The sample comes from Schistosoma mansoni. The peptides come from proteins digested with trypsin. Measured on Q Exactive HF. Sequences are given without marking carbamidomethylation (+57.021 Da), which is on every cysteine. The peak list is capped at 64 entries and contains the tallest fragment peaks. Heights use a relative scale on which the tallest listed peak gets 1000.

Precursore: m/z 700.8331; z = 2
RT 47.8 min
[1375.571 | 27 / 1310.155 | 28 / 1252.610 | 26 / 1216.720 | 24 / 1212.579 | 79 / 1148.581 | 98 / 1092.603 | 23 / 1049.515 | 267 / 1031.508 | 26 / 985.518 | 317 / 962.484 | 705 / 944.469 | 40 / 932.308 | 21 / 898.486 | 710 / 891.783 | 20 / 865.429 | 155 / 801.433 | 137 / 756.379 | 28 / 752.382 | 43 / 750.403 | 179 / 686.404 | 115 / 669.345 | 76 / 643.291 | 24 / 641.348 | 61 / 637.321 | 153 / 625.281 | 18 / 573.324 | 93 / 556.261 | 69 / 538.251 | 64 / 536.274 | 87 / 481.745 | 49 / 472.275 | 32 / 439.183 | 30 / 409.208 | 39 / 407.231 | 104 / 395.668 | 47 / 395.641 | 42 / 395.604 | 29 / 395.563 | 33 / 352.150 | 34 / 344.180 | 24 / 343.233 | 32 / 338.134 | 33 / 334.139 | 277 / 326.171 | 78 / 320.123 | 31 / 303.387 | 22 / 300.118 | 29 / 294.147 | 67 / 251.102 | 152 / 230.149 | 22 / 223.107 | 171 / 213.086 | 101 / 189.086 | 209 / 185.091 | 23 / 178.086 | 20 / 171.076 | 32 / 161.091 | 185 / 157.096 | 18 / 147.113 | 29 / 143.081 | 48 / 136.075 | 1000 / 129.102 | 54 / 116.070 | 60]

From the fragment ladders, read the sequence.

The precursor is at m/z 700.8331, its charge is 2+, and its neutral mass is 1399.652 Da.

y ladder, read from the C-terminal end, beginning with water plus a proton (19.018):
y1 147.113: +128.095 = K
y2 294.147: +147.034 = M(+15.99)
y3 407.231: +113.084 = L/I
y4 536.274: +129.043 = E
y5 637.321: +101.047 = T
y6 750.403: +113.082 = L/I
y7 865.429: +115.026 = D
y8 962.484: +97.055 = P
y9 1049.515: +87.031 = S
y10 1212.579: +163.064 = Y
Delta mass, final y ion to intact peptide (MH+): 188.08 = a mass that would fit G + M, or S + T

We read the b series from the N-terminus, starting from a proton (1.007):
b2 189.086: +188.079 = a mass that would fit G + M, or S + T
b3 352.150: +163.064 = Y
b4 439.183: +87.033 = S

Together the steps give <188.079>YSPDLTELM[+15.9949]K, with each open stretch written as its mass. I and L are not distinguished.

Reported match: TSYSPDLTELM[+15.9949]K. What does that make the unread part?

188.079 Da is TS, whose residues add up to 188.080.
The peptide's calculated mass is 1399.654 Da.

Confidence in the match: 0.99
Marked peaks: 129.102 -> y1-H2O; 136.075 -> Y immonium; 147.113 -> y1; 157.096 -> SP-CO internal; 161.091 -> a2; 171.076 -> b2-H2O; 185.091 -> SP internal; 189.086 -> b2; 213.086 -> PD internal; 223.107 -> SY-CO internal; 230.149 -> y2-CH4SO; 251.102 -> SY internal; 294.147 -> y2; 300.118 -> SPD internal; 320.123 -> SYS-H2O internal; 326.171 -> PDL internal; 334.139 -> b3-H2O; 338.134 -> SYS internal; 343.233 -> y3-CH4SO; 344.180 -> LTE internal; 352.150 -> b3; 407.231 -> y3; 439.183 -> b4; 472.275 -> y4-CH4SO; 481.745 -> y8^2; 536.274 -> y4; 556.261 -> PDLTE internal; 573.324 -> y5-CH4SO; 637.321 -> y5; 669.345 -> PDLTEL internal; 686.404 -> y6-CH4SO; 750.403 -> y6; 801.433 -> y7-CH4SO; 865.429 -> y7; 898.486 -> y8-CH4SO; 944.469 -> y8-H2O; 962.484 -> y8; 985.518 -> y9-CH4SO; 1031.508 -> y9-H2O; 1049.515 -> y9; 1148.581 -> y10-CH4SO; 1212.579 -> y10